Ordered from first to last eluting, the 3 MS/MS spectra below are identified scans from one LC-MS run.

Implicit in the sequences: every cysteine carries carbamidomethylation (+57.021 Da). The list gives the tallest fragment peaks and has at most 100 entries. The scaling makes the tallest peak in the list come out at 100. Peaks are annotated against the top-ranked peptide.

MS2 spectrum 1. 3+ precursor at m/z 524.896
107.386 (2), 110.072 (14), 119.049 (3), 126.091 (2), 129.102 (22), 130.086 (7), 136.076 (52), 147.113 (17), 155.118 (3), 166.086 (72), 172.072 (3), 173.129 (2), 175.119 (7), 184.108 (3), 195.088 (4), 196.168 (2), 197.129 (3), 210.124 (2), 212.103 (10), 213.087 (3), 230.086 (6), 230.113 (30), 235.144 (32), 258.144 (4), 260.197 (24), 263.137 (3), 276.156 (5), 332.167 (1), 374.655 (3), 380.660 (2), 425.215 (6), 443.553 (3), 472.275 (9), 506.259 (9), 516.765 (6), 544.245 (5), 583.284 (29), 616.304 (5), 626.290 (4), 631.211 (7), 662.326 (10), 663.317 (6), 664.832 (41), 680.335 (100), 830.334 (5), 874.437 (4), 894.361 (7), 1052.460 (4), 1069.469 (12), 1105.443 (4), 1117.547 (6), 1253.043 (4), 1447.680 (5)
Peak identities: 175.119 y1 | 425.215 y3 | 583.284 y5 | 680.335 y6 | 263.137 b2 | 544.245 b5 | 662.326 y6-18 | 663.317 y6-17 | 1052.460 y10-64 | 380.660 b7-18^2 | 235.144 a2 | 195.088 int(GH) | 213.087 int(DP) | 110.072 imm. H | 136.076 imm. Y
Peptide candidates: {"YVGHSM(ox)SDPGTSYR": "85%"}
Chemical formula: C66H97N19O24S
Intensity explained: 44%
From protein: Pyruvate dehydrogenase E1 component subunit alpha (Pdha2, Q9W4H4)
Position in protein: 290-303

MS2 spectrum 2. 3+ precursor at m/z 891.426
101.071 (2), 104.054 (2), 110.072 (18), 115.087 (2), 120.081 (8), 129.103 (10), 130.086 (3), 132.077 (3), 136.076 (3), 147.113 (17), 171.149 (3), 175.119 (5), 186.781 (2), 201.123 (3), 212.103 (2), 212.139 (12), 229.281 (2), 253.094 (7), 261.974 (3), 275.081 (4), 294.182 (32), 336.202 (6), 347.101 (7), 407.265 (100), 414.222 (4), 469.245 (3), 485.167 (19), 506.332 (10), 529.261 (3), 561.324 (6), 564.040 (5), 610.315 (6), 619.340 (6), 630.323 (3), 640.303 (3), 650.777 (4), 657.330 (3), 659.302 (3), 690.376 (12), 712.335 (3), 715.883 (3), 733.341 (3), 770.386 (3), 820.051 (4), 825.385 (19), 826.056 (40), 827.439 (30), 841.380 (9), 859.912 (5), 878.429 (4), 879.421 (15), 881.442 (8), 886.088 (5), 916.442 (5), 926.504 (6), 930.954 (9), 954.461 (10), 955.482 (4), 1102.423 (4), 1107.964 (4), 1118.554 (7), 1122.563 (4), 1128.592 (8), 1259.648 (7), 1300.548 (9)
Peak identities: 147.113 y1 | 619.340 y6 | 690.376 y7 | 827.439 y8 | 414.222 y8^2 | 926.504 y9 | 1128.592 y11 | 1259.648 y12 | 630.323 y12^2 | 859.912 y16^2 | 916.442 y17^2 | 825.385 y22^3 | 336.202 b3 | 712.335 b6 | 841.380 b7 | 954.461 b8 | 1300.548 b11 | 650.777 b11^2 | 129.103 y1-18 | 130.086 y1-17 | 171.149 a2 | 347.101 int(CEG) | 101.071 imm. Q | 104.054 imm. M | 110.072 imm. H | 120.081 imm. F
Peptide candidates: {"VVHDNFEICEGLMTTVHAATATQK": "90%"}
Chemical formula: C114H182N32O38S2
Intensity explained: 38%
From protein: Glyceraldehyde-3-phosphate dehydrogenase (Gapdh3, Q7JY07)
Position in protein: 161-184

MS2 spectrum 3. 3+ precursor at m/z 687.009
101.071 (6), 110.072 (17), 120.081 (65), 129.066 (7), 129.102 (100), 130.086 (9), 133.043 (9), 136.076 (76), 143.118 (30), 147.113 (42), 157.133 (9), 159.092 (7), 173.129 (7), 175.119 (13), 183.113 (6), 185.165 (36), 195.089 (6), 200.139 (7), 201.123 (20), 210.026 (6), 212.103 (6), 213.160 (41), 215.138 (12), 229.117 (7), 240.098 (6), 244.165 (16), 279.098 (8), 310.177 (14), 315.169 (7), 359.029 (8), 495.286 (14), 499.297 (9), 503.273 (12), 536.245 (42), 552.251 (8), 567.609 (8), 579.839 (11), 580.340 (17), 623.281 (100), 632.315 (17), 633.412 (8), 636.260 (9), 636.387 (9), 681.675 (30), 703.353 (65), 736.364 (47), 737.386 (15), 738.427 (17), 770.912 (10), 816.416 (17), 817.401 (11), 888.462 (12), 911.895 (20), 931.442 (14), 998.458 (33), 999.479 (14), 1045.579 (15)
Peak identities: 147.113 y1 | 536.245 y5 | 623.281 y6 | 736.364 y7 | 998.458 y9 | 200.139 b2 | 315.169 b3 | 129.102 y1-18 | 130.086 y1-17 | 201.123 y2-17 | 183.113 b2-17 | 120.081 imm. F | 133.043 imm. C(cam) | 136.076 imm. Y
Peptide candidates: {"AKDLNKEVYDFLSSACAK": "90%"}
Chemical formula: C90H143N23O30S
Intensity explained: 47%
From protein: Aconitate hydratase, mitochondrial (mAcon2, Q8T4D6)
Position in protein: 141-158

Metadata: Sample origin: Drosophila melanogaster. The sample: strain: w1118; material: sperm from seminal vesicles; time: 7 days old; medium: cornmeal medium. The protein sample was treated with trypsin for digestion. The mass spectrometer was Q Exactive.